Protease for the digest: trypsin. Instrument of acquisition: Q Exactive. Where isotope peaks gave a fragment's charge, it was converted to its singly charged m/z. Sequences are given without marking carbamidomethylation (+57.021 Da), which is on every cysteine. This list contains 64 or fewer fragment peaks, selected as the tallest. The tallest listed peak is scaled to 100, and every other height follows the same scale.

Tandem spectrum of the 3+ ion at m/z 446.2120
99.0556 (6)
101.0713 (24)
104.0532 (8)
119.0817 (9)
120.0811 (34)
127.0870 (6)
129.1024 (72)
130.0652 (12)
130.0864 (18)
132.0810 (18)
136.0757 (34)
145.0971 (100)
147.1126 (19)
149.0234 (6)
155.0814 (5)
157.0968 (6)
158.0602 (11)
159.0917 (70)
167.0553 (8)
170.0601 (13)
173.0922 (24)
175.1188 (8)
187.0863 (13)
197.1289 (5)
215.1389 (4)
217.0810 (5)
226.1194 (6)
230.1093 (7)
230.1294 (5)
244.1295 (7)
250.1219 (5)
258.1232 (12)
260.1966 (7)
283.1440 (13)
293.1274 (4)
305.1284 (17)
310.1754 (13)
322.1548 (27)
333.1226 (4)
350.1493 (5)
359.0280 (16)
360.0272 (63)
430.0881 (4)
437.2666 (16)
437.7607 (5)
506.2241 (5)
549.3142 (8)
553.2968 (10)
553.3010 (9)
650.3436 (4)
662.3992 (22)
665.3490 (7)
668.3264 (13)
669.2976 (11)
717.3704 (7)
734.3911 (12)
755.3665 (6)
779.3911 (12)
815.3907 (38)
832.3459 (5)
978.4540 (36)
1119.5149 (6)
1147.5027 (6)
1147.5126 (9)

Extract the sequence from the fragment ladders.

The precursor at m/z 446.2120, charge 3+, has a neutral mass of 1335.614 Da.

The y series goes from the C-terminus, and its starting value is water plus a proton (19.018):
y1 147.1126: +128.0948 = K
y2 310.1754: +163.0628 = Y
y4 553.2968: +243.1214 = a gap that could be D + K, or R + S
y5 668.3264: +115.0296 = D
y6 815.3907: +147.0643 = F
y7 978.4540: +163.0633 = Y
Subtracting the last y ion from MH+: 358.17 = unidentified residues

In the b series, reading runs from the N-terminus and begins at a proton (1.007):
b2 173.0922: +172.0849 = a gap that could be A + T
b(n) 669.2976: +496.2054 = unidentified residues

b 173.0922 plus y 978.4540 differs from the neutral mass plus two protons by 186.08 = W

Together the steps give (172.0849 Da)WYFD(243.1214 Da)YK, with each open stretch written as its mass.

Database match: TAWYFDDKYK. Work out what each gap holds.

TA weighs 172.085, for the gap of 172.0849.
DK weighs 243.122, for the gap of 243.1214.
The peptide's calculated mass is 1335.614 Da.

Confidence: very strong, 99%
Peaks accounted for:
| m/z | ion |
|---|---|
| 145.0971 | a2 |
| 129.1024 | y1-H2O |
| 159.0917 | imm W |
| 815.3907 | y6 |
| 978.4540 | y7 |
| 136.0757 | imm Y |
| 120.0811 | imm F |
| 322.1548 | WY-CO internal |
| 173.0922 | b2 |
| 147.1126 | y1 |
| 130.0864 | y1-NH3 |
| 310.1754 | y2 |
| 668.3264 | y5 |
| 258.1232 | AW internal |
| 669.2976 | b5 |
| 553.2968 | y4 |
| 1147.5126 | y8-NH3 |
| 244.1295 | DK internal |
| 230.1294 | AW-CO internal |
| 350.1493 | WY internal |
| 155.0814 | b2-H2O |
| 506.2241 | FDDK internal |